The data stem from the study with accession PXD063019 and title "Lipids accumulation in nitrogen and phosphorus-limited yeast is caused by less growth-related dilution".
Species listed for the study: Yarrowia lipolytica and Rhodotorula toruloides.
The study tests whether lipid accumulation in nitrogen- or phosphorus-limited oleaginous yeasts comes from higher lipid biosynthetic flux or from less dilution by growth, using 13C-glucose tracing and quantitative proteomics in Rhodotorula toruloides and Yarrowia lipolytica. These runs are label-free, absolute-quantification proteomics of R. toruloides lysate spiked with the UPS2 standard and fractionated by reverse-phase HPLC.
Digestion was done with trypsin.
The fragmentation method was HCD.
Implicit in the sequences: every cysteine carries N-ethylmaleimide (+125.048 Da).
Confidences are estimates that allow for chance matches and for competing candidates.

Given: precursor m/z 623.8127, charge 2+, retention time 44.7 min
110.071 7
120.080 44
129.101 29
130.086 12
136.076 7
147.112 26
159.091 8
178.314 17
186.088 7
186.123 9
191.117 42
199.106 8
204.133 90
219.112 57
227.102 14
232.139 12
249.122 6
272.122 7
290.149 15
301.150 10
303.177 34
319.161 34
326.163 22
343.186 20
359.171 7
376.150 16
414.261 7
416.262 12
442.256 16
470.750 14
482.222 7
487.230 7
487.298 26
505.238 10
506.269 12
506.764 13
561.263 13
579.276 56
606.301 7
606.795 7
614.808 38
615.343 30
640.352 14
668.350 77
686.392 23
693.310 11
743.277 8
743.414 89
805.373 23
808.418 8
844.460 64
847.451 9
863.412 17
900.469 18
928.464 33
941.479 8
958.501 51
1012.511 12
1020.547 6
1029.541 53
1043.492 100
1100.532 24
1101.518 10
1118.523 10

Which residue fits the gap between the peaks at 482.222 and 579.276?
The difference is 97.054, which corresponds to proline (P), residue mass 97.053.

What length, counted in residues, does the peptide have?
It contains 10 residues.

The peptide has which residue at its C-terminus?
Lysine, written K.

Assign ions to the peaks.
147.112 is y1 +K | 204.133 is y2 +G | 319.161 is y3 +N[+0.9840] | 482.222 is y4 +Y | 579.276 is y5 +P | 805.373 is y7 +PE | 343.186 is b2 +WR | 442.256 is b3 +V | 668.350 is b5 +PE | 928.464 is b7 +PY | 1043.492 is b8 +N[+0.9840] | 129.101 is y1-18 | 130.086 is y1-17 | 186.123 is y2-18 | 301.150 is y3-18 | 326.163 is b2-17 | 414.261 is a3 | 640.352 is a5 | 900.469 is a7 | 614.808 is precursor-18^2 | 376.150 is internal-PYN[+0.9840] | 136.076 is imm. Y | 159.091 is imm. W

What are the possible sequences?
1) WRVPEPYN[+0.9840]GK, probability 99%

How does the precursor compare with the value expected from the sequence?
Theoretical m/z 623.8144; mass error -2.7 ppm.

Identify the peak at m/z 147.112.
m/z 147.112 is labelled y1, which refers to the last residue (K), charge 1+.